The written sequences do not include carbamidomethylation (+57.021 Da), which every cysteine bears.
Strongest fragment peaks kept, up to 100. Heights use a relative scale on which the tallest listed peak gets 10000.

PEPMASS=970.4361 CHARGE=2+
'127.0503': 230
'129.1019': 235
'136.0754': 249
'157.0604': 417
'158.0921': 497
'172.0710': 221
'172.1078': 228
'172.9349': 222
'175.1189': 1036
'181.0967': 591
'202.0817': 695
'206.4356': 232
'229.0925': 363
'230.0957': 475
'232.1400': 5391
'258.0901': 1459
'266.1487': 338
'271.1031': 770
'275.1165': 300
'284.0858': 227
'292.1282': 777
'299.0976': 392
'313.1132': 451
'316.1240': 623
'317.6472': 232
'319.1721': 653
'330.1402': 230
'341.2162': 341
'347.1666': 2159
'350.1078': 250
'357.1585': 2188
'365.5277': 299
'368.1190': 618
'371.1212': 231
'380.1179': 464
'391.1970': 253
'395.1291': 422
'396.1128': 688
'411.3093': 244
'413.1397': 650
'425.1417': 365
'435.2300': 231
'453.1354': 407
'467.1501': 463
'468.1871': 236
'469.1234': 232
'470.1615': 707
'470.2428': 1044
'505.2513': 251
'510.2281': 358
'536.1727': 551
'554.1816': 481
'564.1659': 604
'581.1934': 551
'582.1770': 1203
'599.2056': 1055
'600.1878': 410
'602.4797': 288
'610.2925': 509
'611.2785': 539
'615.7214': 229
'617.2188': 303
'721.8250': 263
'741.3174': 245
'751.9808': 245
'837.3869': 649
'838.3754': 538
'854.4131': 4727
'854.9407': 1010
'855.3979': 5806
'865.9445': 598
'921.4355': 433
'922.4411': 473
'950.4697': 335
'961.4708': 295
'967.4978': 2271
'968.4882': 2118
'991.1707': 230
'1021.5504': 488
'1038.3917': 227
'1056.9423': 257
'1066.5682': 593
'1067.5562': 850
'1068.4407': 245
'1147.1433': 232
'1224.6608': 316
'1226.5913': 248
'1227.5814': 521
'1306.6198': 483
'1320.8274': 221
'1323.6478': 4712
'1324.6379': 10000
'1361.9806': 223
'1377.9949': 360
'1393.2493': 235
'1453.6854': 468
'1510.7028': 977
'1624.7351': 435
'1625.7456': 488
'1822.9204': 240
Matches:
  GGNSNGEPCVLPFTYN[Deamidated]GR (firm)
Elemental formula: C82H122N24O29S | Share of listed intensity explained: 55% | Neutral mass: 1938.858 Da | Order not fixed by the main ion series: G1-N3, P12-F13
Peaks accounted for: 175.1189: y1; 232.1400: y2; 347.1666: y3; 510.2281: y4; 611.2785: y5; 855.3979: y7; 968.4882: y8; 1067.5562: y9; 1227.5814: y10; 1324.6379: y11; 1453.6854: y12; 1510.7028: y13; 1624.7351: y14; 229.0925: b3; 316.1240: b4; 158.0921: y1-NH3; 330.1402: y3-NH3; 741.3174: y6-NH3; 837.3869: y7-H2O; 838.3754: y7-NH3; 950.4697: y8-H2O; 1306.6198: y11-H2O; 299.0976: b4-NH3; 413.1397: b5-NH3; 470.1615: b6-NH3; 599.2056: b7-NH3; 1068.4407: b11-NH3; 172.0710: internal-GN; 202.0817: internal-NS; 230.0957: internal-PC-CO; 258.0901: internal-PC; 357.1585: internal-PCV; 470.2428: internal-PCVL; 136.0754: Y immonium; 1625.7456: y14 iso1

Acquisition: organism=Homo sapiens. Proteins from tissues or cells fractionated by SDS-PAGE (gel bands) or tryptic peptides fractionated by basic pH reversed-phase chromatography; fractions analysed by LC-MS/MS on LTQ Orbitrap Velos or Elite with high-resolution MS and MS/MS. Conditions of this sample: clinical group: histologically normal; time: adult; material: urinary bladder; extract: SDS-PAGE gel protein fractionation; method: gel fractionation, LTQ Orbitrap Elite; fraction: 11. The method of fragmentation was HCD.